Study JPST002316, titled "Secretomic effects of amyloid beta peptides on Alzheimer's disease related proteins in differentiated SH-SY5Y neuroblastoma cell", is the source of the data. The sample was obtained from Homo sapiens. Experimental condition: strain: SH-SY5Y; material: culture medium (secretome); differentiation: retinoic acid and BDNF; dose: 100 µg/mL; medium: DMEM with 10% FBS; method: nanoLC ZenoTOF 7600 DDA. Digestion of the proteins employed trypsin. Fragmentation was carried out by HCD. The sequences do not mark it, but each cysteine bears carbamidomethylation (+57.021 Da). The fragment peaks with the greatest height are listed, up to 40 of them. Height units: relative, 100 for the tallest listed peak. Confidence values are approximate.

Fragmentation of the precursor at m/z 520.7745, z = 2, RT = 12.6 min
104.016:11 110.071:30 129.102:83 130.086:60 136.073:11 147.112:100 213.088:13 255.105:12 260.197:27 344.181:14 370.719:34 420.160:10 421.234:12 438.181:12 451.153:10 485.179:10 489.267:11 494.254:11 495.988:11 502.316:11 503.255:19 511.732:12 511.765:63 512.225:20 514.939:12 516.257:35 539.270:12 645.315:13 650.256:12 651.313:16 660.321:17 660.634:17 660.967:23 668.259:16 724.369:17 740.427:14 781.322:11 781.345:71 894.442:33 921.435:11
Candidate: [+27.9949]-GNTHTEILK (75%); alternatively GNT[+27.9949]HTEILK (10%)
Protein match: Alpha-1-antiproteinase (SERPINA1, P34955)
Location: 92-100
Species: Bos taurus
Measured neutral mass: 1039.534 Da
Fragment ions, assuming the first:
104.016 11 none
110.071 30 immonium H
129.102 83 y1-H2O
130.086 60 y1-NH3
136.073 11 none
147.112 100 y1
213.088 13 none
255.105 12 none
260.197 27 y2
344.181 14 internal TEI
370.719 34 y6++
420.160 10 b4-H2O
421.234 12 none
438.181 12 b4
451.153 10 none
485.179 10 none
489.267 11 none
494.254 11 none
495.988 11 none
502.316 11 y4
503.255 19 none
511.732 12 none
511.765 63 prec-H2O++
512.225 20 none
514.939 12 none
516.257 35 none
539.270 12 none
645.315 13 none
650.256 12 b6-H2O
651.313 16 none
660.321 17 none
660.634 17 none
660.967 23 none
668.259 16 b6
724.369 17 none
740.427 14 y6
781.322 11 none
781.345 71 b7
894.442 33 b8
921.435 11 none